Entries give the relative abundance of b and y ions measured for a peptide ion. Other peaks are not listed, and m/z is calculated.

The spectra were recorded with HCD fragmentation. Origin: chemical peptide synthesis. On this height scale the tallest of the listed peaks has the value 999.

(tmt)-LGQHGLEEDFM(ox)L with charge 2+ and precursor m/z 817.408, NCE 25
1355.679 ... 90 "b10"
1208.611 ... 120 "b9"
1106.482 ... 20 "y9"
1093.584 ... 70 "b8"
969.423 ... 20 "y8"
964.541 ... 90 "b7"
835.499 ... 100 "b6"
799.318 ... 10 "y6"
751.861 ... 999 "b11^2+"
722.415 ... 30 "b5"
678.343 ... 639 "b10^2+"
670.275 ... 20 "y5"
665.393 ... 110 "b4"
604.809 ... 549 "b9^2+"
547.296 ... 80 "b8^2+"
541.233 ... 20 "y4"
528.334 ... 60 "b3"
482.774 ... 60 "b7^2+"
426.206 ... 90 "y3"
418.253 ... 30 "b6^2+"
343.254 ... 20 "b1"
279.137 ... 180 "y2"

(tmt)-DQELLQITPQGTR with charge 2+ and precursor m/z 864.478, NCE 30
1553.837 ... 70 "b12"
1395.768 ... 60 "b10"
1383.759 ... 450 "y12"
1255.700 ... 220 "y11"
1170.657 ... 649 "b8"
1126.658 ... 529 "y10"
1069.609 ... 629 "b7"
1013.574 ... 549 "y9"
956.525 ... 789 "b6"
900.490 ... 629 "y8"
828.466 ... 829 "b5"
772.431 ... 470 "y7"
715.382 ... 699 "b4"
659.347 ... 689 "y6"
602.298 ... 849 "b3"
558.299 ... 969 "y5"
473.256 ... 290 "b2"
345.197 ... 999 "b1"
333.188 ... 130 "y3"
276.167 ... 30 "y2"
175.119 ... 380 "y1"

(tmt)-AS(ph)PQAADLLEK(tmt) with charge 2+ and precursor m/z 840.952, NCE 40
1213.699 ... 250 "y9"
988.588 ... 160 "y7"
950.418 ... 40 "b7"
917.551 ... 170 "y6"
846.513 ... 150 "y5"
731.486 ... 500 "y4"
693.317 ... 50 "b4"
618.402 ... 260 "y3"
505.318 ... 380 "y2"
468.206 ... 130 "b2"
376.276 ... 999 "y1"
301.207 ... 679 "b1"